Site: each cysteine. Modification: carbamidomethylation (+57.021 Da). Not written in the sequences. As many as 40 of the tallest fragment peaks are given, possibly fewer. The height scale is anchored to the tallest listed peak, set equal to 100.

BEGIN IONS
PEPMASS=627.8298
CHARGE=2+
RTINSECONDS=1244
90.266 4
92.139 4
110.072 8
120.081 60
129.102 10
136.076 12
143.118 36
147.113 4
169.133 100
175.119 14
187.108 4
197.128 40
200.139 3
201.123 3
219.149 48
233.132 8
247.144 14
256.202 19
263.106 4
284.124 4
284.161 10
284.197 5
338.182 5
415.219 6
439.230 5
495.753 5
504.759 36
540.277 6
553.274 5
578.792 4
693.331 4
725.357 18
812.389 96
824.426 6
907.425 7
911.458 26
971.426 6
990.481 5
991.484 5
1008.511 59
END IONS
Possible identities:
1. VFPVSGQTYTR [very strong, 99%]
Formula: C57H87N15O17
Intensity explained: 78%
Bonds covered: 7 of 10
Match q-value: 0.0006
Taxon: Acetivibrio thermocellus
Precursor neutral mass: 1253.645 Da
Fragment ions:
169.133	int PV-CO
812.389	y7
120.081	imm. F
1008.511	y9
219.149	a2
197.128	int PV
504.759	y9²⁺
911.458	y8
725.357	y6
247.144	b2
175.119	y1
136.076	imm. Y
284.161	int PVS
540.277	y4
495.753	y9-H2O²⁺
991.484	y9-NH3
439.230	y3
187.108	int VS

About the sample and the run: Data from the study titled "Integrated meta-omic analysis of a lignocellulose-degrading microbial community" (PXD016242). Recorded for this sample: organism: SEM1b microbial consortium (Ruminiclostridium thermocellum, Coprothermobacter proteolyticus, Methanothermobacter thermautotrophicus and others); material: cells from culture; medium: spruce cellulose medium; time: 38 h. The peptides come from proteins digested with trypsin. Fragmentation: HCD; instrument: Q Exactive.